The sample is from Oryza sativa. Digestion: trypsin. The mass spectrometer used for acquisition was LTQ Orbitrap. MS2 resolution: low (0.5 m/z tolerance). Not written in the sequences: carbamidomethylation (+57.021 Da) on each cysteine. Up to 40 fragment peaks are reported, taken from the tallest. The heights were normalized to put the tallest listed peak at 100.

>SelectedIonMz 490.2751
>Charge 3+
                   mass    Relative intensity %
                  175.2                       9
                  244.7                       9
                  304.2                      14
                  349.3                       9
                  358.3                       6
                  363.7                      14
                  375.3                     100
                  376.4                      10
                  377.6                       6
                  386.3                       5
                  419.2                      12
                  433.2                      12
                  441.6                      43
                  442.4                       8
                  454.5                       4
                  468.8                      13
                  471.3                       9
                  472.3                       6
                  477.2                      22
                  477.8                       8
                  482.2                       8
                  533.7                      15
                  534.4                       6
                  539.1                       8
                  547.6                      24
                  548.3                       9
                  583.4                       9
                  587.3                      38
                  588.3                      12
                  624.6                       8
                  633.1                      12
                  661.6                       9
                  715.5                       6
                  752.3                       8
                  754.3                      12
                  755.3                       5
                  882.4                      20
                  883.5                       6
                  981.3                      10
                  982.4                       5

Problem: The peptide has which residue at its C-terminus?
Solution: R (arginine).

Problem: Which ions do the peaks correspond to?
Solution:
175.2 y1 +R
304.2 y2 +E
375.3 y3 +A
244.7 y4²⁺ +L
587.3 y5 +V
715.5 y6 +Q
471.3 y8²⁺ +LL
633.1 y10²⁺ +WH
661.6 y11²⁺ +G
754.3 b6
882.4 b7 +Q
441.6 b7²⁺
547.6 b9²⁺ +VL
583.4 b10²⁺ +A
349.3 y6-H2O²⁺
482.2 b8-H2O²⁺
433.2 b7-NH3²⁺ or b7-H2O²⁺
376.4 y3 13C
588.3 y5 13C
755.3 b6 13C
883.5 b7 13C

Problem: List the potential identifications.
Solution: FGWHLLQVLAER
Probability: 99%

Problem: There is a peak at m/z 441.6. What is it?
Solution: The ion b7²⁺ gives the peak at m/z 441.6; it corresponds to the first 7 residues (FGWHLLQ), charge 2+.

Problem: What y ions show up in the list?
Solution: y1, y2, y3, y4, y5, y6, y8, y10 and y11.